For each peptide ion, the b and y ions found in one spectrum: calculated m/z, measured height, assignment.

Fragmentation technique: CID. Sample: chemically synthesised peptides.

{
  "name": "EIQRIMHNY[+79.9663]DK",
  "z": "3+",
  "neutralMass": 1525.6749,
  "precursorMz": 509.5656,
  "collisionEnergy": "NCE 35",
  "Mz": [147.113, 243.134, 262.140, 320.692, 378.639, 444.160, 454.742, 500.702, 505.169, 527.294, 578.752, 619.212, 633.279, 640.378, 642.781, 690.792, 699.323, 756.271, 771.418, 887.312, 908.477, 1000.396],
  "relInt": [60, 40, 30, 20, 450, 100, 160, 100, 110, 30, 230, 500, 40, 100, 320, 999, 180, 410, 140, 60, 10, 10],
  "annotation": ["y1", "b2", "y2", "b5^2", "y5^2", "y6^2", "b7^2", "y7^2", "y3", "b4", "y8^2", "y4", "b9^2", "b5", "y9^2", "b10^2", "y10^2", "y5", "b6", "y6", "b7", "y7"]
}

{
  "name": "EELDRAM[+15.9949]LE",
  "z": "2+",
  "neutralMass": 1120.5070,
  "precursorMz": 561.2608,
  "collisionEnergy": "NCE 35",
  "Mz": [259.092, 261.145, 357.674, 372.177, 375.676, 408.180, 431.192, 432.218, 479.217, 487.734, 496.740, 635.318, 643.305, 714.342, 750.345, 861.377, 863.429, 974.461, 992.472],
  "relInt": [121, 999, 69, 69, 103, 276, 69, 276, 568, 568, 69, 207, 86, 103, 344, 362, 448, 207, 207],
  "annotation": ["b2", "y2", "b6^2", "b3", "y6^2", "y3", "b7^2", "y7^2", "y4", "b8^2", "y8^2", "y5", "b5", "b6", "y6", "b7", "y7", "b8", "y8"]
}

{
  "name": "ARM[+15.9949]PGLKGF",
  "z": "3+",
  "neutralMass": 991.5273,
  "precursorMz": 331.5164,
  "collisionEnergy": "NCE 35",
  "Mz": [166.086, 188.094, 223.108, 228.146, 232.647, 236.620, 261.158, 265.131, 309.684, 321.673, 351.203, 375.181, 383.202, 385.721, 414.231, 461.252, 464.287, 521.308, 529.255, 618.361, 642.339],
  "relInt": [126, 494, 103, 241, 138, 57, 11, 999, 562, 207, 241, 574, 126, 34, 253, 138, 964, 207, 34, 310, 23],
  "annotation": ["y1", "b3^2", "y2", "b2", "y4^2", "b4^2", "y5^2", "b5^2", "y6^2", "b6^2", "y3", "b3", "y7^2", "b7^2", "b8^2", "y8^2", "y4", "y5", "b5", "y6", "b6"]
}

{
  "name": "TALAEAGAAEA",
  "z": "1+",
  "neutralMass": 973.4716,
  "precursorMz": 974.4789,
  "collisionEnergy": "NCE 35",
  "Mz": [486.256, 489.230, 557.293, 614.314, 685.352, 689.310, 756.389, 802.394, 885.431],
  "relInt": [20, 10, 10, 110, 200, 30, 90, 50, 999],
  "annotation": ["b5", "y6", "b6", "b7", "b8", "y8", "b9", "y9", "b10"]
}

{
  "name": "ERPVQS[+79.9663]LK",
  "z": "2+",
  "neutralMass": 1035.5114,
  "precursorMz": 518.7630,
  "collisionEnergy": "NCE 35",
  "Mz": [147.113, 260.197, 278.131, 286.151, 305.669, 376.191, 383.204, 389.168, 427.195, 445.710, 454.242, 482.272, 555.254, 610.331, 654.322, 751.375, 777.329, 890.413, 907.476],
  "relInt": [50, 240, 30, 400, 10, 40, 130, 40, 210, 180, 789, 210, 60, 180, 80, 999, 30, 130, 50],
  "annotation": ["y1", "y2", "y4^2", "b2", "b5^2", "y6^2", "b3", "b6^2", "y3", "b7^2", "y7^2", "b4", "y4", "b5", "y5", "y6", "b6", "b7", "y7"]
}

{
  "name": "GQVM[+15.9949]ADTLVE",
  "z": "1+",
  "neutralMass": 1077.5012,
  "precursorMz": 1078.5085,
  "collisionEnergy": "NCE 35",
  "Mz": [432.191, 503.228, 618.255, 647.325, 719.303, 794.360, 832.387, 893.428, 931.455],
  "relInt": [10, 20, 70, 50, 70, 20, 589, 20, 999],
  "annotation": ["b4", "b5", "b6", "y6", "b7", "y7", "b8", "y8", "b9"]
}